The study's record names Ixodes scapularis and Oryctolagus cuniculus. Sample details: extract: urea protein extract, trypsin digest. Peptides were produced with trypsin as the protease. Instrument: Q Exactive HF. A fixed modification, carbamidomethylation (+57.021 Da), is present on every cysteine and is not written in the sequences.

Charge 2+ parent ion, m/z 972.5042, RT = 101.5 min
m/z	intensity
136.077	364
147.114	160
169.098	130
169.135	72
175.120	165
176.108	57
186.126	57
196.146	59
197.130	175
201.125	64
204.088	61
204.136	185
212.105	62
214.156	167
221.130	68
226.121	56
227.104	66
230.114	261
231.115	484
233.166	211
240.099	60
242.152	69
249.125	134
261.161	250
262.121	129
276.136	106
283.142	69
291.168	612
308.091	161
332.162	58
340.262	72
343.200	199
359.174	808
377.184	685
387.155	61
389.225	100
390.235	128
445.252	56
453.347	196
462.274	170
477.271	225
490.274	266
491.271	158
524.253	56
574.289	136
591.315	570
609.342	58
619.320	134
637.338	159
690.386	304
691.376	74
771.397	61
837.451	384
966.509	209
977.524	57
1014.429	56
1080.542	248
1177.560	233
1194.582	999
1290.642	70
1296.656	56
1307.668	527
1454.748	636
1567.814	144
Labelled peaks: 147.11: y1; 186.13: y2-H2O; 204.14: y2; 212.11: internal TQ-H2O; 214.16: internal QI-CO; 221.13: a2; 230.11: internal TQ; 231.12: b2-H2O; 233.17: internal IF-CO; 242.15: internal QI; 249.13: b2; 261.16: internal IF; 291.17: y3; 343.20: internal TQI; 359.17: b3-H2O; 377.18: b3; 390.24: y4; 462.27: a4; 477.27: y5; 490.27: b4; 574.29: y6-NH3; 591.32: y6; 609.34: a5; 637.34: b5; 690.39: y7; 837.45: y8; 1080.54: y10; 1177.56: y11-NH3; 1194.58: y11; 1290.64: y12-NH3; 1307.67: y12; 1454.75: y13; 1567.81: y14
Ranked matches:
1. FTQIFINNEFVNSVSGK 0.99
Modified residues: none; Elemental formula: C89H134N22O27; Monoisotopic mass: 1942.9789 Da; Error: +7.7 ppm; Intensity explained: 75%; Backbone bonds with an ion: 14 of 16; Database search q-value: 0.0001; Observed mass: 1942.994 Da; Residues the ladder does not order: F1-T2, N8-E9